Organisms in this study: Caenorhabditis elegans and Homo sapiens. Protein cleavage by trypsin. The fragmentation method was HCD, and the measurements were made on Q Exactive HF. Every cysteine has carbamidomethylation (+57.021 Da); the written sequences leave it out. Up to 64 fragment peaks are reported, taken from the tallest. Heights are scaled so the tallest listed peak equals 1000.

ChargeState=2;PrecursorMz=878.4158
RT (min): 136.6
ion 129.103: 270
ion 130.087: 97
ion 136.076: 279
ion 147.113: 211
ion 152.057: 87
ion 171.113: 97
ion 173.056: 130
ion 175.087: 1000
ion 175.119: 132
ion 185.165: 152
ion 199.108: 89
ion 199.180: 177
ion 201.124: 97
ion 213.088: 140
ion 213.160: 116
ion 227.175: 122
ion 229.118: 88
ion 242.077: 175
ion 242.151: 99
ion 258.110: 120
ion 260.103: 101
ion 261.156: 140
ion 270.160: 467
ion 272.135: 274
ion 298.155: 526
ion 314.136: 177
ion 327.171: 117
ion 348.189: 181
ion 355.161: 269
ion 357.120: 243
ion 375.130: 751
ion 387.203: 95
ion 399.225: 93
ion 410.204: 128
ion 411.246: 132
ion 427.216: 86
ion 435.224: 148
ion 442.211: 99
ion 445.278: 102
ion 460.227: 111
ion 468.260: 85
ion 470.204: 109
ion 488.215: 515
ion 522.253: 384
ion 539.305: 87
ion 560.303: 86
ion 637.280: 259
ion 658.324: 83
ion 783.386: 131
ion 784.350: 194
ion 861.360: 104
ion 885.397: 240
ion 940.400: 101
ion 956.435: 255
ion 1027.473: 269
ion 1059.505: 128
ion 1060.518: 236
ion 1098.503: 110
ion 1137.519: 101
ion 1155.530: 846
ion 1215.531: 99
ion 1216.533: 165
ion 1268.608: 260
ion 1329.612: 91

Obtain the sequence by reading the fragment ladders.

Precursor record: m/z 878.4158 | charge 2+ | neutral mass 1754.817 Da.

y series, C-terminal residue first, counted from water plus a proton (19.018):
y1 147.113: +128.095 = K
y2 261.156: +114.043 = N
y3 348.189: +87.033 = S
y4 435.224: +87.035 = S
y5 522.253: +87.029 = S
y6 637.280: +115.027 = D
y7 784.350: +147.070 = F
y8 885.397: +101.047 = T
y9 956.435: +71.038 = A
y10 1027.473: +71.038 = A
y11 1098.503: +71.030 = A
y12 1155.530: +57.027 = G
y13 1268.608: +113.078 = L/I
MH+ exceeds the last y ion by 487.22, corresponding to a gap (residues unknown)

b series read N-terminus first; origin at a proton (1.007):
b2 173.056: +172.049 = tentatively D + G, order unknown
b 375.130: +202.074 = tentatively A + M, or D + S, order unknown
b 488.215: +113.085 = L/I
b 658.324: +170.109 = tentatively A + V, or G + L/I, order unknown

These singly charged ions give only part of the sequence: [172.049][202.074]LLGAAATFDSSSNK. Leu and Ile weigh the same, so both are written L.

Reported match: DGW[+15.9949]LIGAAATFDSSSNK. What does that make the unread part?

DG weighs 172.048, for the gap of 172.049.
W[+15.9949] weighs 202.074, for the gap of 202.074.
Peptide mass: 1754.811 Da (calculated).

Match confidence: fairly high, 90%
Peak assignments: {"129.103": "y(1)-H2O", "130.087": "y(1)-NH3", "147.113": "y(1)", "171.113": "IG internal", "173.056": "b(2)", "199.180": "LI-CO internal", "227.175": "LI internal", "242.151": "IGA internal", "260.103": "GW[+15.9949] internal", "261.156": "y(2)", "348.189": "y(3)", "357.120": "b(3)-H2O", "375.130": "b(3)", "435.224": "y(4)", "470.204": "b(4)-H2O", "488.215": "b(4)", "522.253": "y(5)", "637.280": "y(6)", "658.324": "b(6)", "783.386": "y(15)-H2O^2+", "784.350": "y(7)", "885.397": "y(8)", "956.435": "y(9)", "1027.473": "y(10)", "1098.503": "y(11)", "1137.519": "y(12)-H2O", "1155.530": "y(12)", "1268.608": "y(13)"}